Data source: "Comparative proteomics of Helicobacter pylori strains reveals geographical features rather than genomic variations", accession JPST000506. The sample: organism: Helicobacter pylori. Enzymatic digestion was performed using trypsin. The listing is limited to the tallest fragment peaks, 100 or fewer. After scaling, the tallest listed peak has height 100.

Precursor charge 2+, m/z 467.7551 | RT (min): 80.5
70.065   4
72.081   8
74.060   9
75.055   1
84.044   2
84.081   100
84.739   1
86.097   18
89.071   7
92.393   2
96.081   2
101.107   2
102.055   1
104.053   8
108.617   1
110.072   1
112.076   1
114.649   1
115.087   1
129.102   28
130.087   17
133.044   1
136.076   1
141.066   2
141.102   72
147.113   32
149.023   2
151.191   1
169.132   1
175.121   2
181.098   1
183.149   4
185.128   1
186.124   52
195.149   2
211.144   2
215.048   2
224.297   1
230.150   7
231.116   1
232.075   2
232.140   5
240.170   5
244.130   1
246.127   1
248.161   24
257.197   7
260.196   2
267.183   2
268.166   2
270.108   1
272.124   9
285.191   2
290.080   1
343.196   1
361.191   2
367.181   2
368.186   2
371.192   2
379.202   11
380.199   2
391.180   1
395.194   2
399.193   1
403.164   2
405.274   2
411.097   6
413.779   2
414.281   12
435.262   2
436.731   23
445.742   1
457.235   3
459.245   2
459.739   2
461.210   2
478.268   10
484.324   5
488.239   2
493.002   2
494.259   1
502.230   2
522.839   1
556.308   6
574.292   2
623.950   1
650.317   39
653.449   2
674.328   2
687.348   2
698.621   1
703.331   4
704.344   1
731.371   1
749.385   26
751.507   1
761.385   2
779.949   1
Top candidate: [+57.0215]-KVGDVMTK (0.55); else K[+57.0215]VGDVMTK (0.35)
The peaks do not settle the modification site.
Protein match: Inosine-5'-monophosphate dehydrogenase (guaB, P56088)
Location: 147-154
Organism: Helicobacter pylori
Neutral mass: 933.496 Da
Fragment ions (best match):
ion	m/z
imm(V)	72.081
imm(T)	74.060
imm(K-NH3)	84.081
imm(K)	101.107
imm(M)	104.053
y1-H2O	129.102
y1-NH3	130.087
y1	147.113
b1	186.124
y2-H2O	230.150
y2	248.161
a2	257.197
b2-H2O	267.183
b2-NH3	268.166
internal-VGD	272.124
b2	285.191
y3-H2O	361.191
internal-VGDV	371.192
y3	379.202
internal-GDVM	403.164
b4	457.235
p-NH3^2	459.245
y4	478.268
b5	556.308
y6	650.317
b6	687.348
y7-H2O	731.371
y7	749.385